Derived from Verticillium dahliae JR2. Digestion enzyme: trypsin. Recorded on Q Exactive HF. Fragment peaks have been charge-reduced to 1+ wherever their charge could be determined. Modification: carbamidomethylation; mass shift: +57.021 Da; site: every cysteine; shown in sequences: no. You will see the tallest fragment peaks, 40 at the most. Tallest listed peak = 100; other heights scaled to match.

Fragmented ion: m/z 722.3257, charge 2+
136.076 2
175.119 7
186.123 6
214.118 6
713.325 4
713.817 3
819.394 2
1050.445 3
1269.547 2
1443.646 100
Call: NVYPESTSNSPAR, carrying a sodium ion in place of a proton (+21.982 Da) at an undetermined site
Assignment confidence: 40%
Neutral mass: 1442.637 Da
Explained peaks:
y1	175.119
y8	819.394
b2	214.118
b12	1269.547
y10-NH3	1050.445
a2	186.123
parent-H2O²⁺	713.325
parent-NH3²⁺	713.817
parent	1443.646
Y immonium	136.076